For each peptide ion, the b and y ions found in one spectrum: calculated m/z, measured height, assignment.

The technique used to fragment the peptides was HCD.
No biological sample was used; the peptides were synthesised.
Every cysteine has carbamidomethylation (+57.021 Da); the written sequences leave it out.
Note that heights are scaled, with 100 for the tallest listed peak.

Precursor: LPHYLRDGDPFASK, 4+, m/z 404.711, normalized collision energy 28
Peak: 147.113 / 33.96 y1
Peak: 153.095 / 1.29 y3^2
Peak: 211.144 / 6.06 b2
Peak: 226.629 / 0.84 y4^2
Peak: 234.145 / 37.55 y2
Peak: 275.155 / 6.01 y5^2
Peak: 305.182 / 83.50 y3
Peak: 348.203 / 5.40 b3
Peak: 356.514 / 3.76 b9^3
Peak: 452.250 / 16.66 y4
Peak: 469.233 / 14.26 y12^3
Peak: 476.754 / 0.82 b8^2
Peak: 501.584 / 24.87 y13^3
Peak: 511.266 / 12.15 b4
Peak: 534.267 / 100.00 b9^2
Peak: 549.303 / 14.45 y5
Peak: 553.285 / 1.91 y10^2
Peak: 582.793 / 40.62 b10^2
Peak: 634.817 / 12.23 y11^2
Peak: 656.328 / 2.80 b11^2
Peak: 703.347 / 7.20 y12^2
Peak: 1067.527 / 9.18 b9

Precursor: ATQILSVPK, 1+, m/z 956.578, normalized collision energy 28
Peak: 147.113 / 5.73 y1
Peak: 244.166 / 55.18 y2
Peak: 301.151 / 50.49 b3
Peak: 343.234 / 14.65 y3
Peak: 414.235 / 100.00 b4
Peak: 430.266 / 29.42 y4
Peak: 527.319 / 60.06 b5
Peak: 543.350 / 23.93 y5
Peak: 614.351 / 50.63 b6
Peak: 656.434 / 9.05 y6
Peak: 713.419 / 25.93 b7

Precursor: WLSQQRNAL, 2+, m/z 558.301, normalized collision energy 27
Peak: 132.102 / 1.52 y1
Peak: 159.095 / 13.60 immonium W
Peak: 203.139 / 1.58 y2
Peak: 300.171 / 21.56 b2
Peak: 301.174 / 2.69 y5^2
Peak: 317.182 / 0.67 y3
Peak: 365.204 / 0.31 y6^2
Peak: 387.203 / 4.21 b3
Peak: 400.214 / 1.00 b6^2
Peak: 408.720 / 2.13 y7^2
Peak: 457.236 / 3.13 b7^2
Peak: 465.262 / 1.97 y8^2
Peak: 473.283 / 4.57 y4
Peak: 492.754 / 9.43 b8^2
Peak: 515.261 / 0.82 b4
Peak: 601.342 / 8.62 y5
Peak: 643.320 / 0.60 b5
Peak: 729.400 / 10.63 y6
Peak: 799.421 / 6.96 b6
Peak: 816.432 / 100.00 y7
Peak: 913.464 / 1.97 b7
Peak: 929.516 / 16.56 y8
Peak: 984.501 / 3.12 b8

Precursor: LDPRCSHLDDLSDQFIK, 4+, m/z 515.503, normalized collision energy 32
Peak: 147.113 / 48.29 y1
Peak: 204.136 / 2.87 y3^2
Peak: 229.118 / 16.32 b2
Peak: 260.197 / 17.38 y2
Peak: 268.166 / 2.77 y4^2
Peak: 369.195 / 2.73 y6^2
Peak: 403.849 / 2.80 b10^3
Peak: 407.265 / 14.11 y3
Peak: 433.701 / 26.12 b7^2
Peak: 490.243 / 6.95 b8^2
Peak: 535.324 / 17.61 y4
Peak: 547.756 / 25.34 b9^2
Peak: 605.269 / 100.00 b10^2
Peak: 610.965 / 11.11 y15^3
Peak: 650.351 / 37.65 y5
Peak: 661.812 / 15.88 b11^2
Peak: 737.383 / 29.49 y6
Peak: 762.841 / 6.30 b13^2
Peak: 826.870 / 3.09 b14^2
Peak: 850.467 / 2.03 y7
Peak: 866.394 / 5.11 b7
Peak: 1080.521 / 2.89 y9

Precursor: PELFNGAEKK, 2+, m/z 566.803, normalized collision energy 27
Peak: 147.113 / 23.83 y1
Peak: 227.103 / 100.00 b2
Peak: 275.208 / 28.27 y2
Peak: 340.187 / 37.35 b3
Peak: 404.250 / 4.26 y3
Peak: 453.756 / 8.90 y8^2
Peak: 475.287 / 2.09 y4
Peak: 487.255 / 8.77 b4
Peak: 518.277 / 16.11 y9^2
Peak: 532.309 / 15.81 y5
Peak: 601.298 / 4.19 b5
Peak: 646.352 / 30.42 y6
Peak: 658.320 / 2.51 b6
Peak: 729.357 / 2.94 b7
Peak: 793.420 / 57.32 y7
Peak: 858.399 / 17.43 b8
Peak: 906.504 / 99.76 y8
Peak: 986.494 / 12.63 b9
Peak: 1035.547 / 33.20 y9